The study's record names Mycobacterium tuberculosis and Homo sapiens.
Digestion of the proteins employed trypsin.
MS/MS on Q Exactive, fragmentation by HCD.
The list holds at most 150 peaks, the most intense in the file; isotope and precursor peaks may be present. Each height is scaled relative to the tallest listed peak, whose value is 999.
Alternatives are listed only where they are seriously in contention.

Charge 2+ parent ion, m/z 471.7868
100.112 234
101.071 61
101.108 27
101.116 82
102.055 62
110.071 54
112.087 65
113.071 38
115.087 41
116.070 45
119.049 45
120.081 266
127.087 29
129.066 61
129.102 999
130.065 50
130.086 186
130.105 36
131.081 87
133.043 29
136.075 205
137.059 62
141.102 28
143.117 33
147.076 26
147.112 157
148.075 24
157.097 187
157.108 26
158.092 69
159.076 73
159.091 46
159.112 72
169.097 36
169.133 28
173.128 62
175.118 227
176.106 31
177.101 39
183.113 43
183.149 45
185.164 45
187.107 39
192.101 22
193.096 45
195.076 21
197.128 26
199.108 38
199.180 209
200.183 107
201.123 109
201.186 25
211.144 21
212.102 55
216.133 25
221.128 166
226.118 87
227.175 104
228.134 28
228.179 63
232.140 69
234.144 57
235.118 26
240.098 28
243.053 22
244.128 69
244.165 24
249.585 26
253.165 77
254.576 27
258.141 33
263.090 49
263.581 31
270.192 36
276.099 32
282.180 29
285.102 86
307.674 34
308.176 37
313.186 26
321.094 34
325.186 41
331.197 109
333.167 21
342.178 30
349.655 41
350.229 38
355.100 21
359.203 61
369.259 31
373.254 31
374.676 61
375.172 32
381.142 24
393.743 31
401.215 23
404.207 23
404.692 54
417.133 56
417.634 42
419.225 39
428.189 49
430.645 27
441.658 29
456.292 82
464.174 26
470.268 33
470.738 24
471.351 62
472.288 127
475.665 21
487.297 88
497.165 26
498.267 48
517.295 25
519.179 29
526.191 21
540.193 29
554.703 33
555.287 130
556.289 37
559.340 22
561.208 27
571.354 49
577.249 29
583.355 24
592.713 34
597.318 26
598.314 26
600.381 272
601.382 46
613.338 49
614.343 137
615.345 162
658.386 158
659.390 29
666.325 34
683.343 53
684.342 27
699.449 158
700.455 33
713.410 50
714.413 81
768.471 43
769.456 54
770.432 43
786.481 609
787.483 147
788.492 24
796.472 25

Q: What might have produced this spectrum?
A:
1) [+43.0058]-ISVIRPSK - 85%
2) another sequence or form - 15%

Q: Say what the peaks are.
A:
101.108	imm K
112.087	imm R-NH3
129.102	a1
130.086	y1-NH3
130.105	a1 iso1
147.112	y1
157.097	b1
216.133	a2
226.118	b2-H2O
234.144	y2
244.128	b2
313.186	y3-H2O
325.186	b3-H2O
331.197	y3
350.229	y6 2+
369.259	int. VIR
393.743	y7 2+
456.292	int. SVIR
487.297	y4
583.355	y5-NH3
600.381	y5
601.382	y5 iso1
699.449	y6
700.455	y6 iso1
768.471	y7-H2O
769.456	y7-NH3
786.481	y7
787.483	y7 iso1
788.492	y7 iso2
796.472	b7